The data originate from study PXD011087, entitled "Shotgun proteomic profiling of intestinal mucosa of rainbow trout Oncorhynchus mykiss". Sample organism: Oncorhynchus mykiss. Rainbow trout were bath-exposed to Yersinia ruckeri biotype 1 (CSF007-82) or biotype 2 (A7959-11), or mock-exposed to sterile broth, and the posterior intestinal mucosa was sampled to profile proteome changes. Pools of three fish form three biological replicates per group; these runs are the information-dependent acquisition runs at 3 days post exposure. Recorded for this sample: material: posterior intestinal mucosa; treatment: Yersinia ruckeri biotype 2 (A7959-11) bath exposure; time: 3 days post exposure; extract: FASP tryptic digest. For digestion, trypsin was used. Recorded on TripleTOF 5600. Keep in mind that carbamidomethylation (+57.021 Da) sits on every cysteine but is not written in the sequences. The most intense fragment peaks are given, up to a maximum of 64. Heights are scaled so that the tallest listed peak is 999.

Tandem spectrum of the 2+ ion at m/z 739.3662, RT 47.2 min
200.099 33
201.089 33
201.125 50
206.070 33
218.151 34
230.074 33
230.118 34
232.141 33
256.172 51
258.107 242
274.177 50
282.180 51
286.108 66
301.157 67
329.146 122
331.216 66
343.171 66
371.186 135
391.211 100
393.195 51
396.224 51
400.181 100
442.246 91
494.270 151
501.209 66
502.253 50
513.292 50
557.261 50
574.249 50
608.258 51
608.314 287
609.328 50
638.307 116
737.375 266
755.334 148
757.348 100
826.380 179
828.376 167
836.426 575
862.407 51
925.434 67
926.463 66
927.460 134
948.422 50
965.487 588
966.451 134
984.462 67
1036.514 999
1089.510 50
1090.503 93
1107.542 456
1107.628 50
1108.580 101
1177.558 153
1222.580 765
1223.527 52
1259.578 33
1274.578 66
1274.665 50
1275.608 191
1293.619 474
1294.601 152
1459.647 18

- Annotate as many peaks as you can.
  494.270 y4 | 608.314 y5 | 836.426 y7 | 965.487 y8 | 1036.514 y9 | 1107.542 y10 | 1222.580 y11 | 1293.619 y12 | 371.186 b4 | 984.462 b10 | 1090.503 y10-NH3 | 1275.608 y12-H2O | 638.307 y12-H2O^2+ | 966.451 b10-H2O | 201.089 int(AE) | 258.107 int(ADA) | 329.146 int(ADAA)

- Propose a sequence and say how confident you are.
  AIADAAEVENYGVR
Conf.: 99%

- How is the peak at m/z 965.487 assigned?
  The peak at m/z 965.487 is assigned to y8, which represents the last 8 residues (EVENYGVR), charge 1+.